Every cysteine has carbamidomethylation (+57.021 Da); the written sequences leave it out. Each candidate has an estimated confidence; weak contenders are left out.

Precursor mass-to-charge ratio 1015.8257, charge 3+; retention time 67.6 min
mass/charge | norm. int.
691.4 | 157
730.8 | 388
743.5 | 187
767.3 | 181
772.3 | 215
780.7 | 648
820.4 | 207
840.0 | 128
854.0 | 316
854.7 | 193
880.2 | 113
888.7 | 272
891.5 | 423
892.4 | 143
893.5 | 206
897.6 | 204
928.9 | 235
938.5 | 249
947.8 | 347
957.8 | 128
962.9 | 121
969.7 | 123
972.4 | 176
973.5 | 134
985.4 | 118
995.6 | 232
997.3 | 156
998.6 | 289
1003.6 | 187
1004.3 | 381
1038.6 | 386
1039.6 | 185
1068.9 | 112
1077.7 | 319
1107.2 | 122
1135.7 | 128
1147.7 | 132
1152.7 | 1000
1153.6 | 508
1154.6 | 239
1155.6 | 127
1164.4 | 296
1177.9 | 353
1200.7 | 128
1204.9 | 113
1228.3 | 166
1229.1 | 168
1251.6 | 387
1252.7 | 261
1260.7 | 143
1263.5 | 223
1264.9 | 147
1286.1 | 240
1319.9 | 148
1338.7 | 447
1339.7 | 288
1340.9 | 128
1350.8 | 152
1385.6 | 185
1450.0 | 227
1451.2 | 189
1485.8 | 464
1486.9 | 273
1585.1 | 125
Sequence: FLEEAKNHYQAEVFSVNFAESEEAKK isolated at M+1
Estimated confidence: 85%
Alternatives: n/a
Modified residues: none; Molecular formula: C137H202N34O45; Bonds covered: 16 of 25; Order not fixed by the main ion series: F1-A5, Y9-Q10, A11-E12, S21-A24
Explained peaks: 691.4 (y6); 820.4 (y7); 891.5 (y8); 1152.7 (y10); 1251.6 (y11); 1338.7 (y12); 1485.8 (y13); 743.5 (y13++); 1107.2 (y19++); 1164.4 (y20++); 1228.3 (y21++); 969.7 (b8); 1260.7 (b10); 730.8 (b12++); 780.7 (b13++); 854.0 (b14++); 897.6 (b15++); 1004.3 (b17++); 1077.7 (b18++); 1177.9 (b20++); 1385.6 (b24++); 1450.0 (b25++); 888.7 (b15-H2O++); 1038.6 (y9 or y18++); 892.4 (y8 iso1); 1153.6 (y10 iso1); 1252.7 (y11 iso1); 1339.7 (y12 iso1); 1486.9 (y13 iso1)

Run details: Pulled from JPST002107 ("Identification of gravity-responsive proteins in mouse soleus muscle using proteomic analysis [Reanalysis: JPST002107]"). The sample material stems from Mus musculus. The enzyme used for digestion was trypsin. These are CID spectra acquired on LTQ Orbitrap Elite. Fragments were measured at unit resolution, so match them within 0.5 m/z.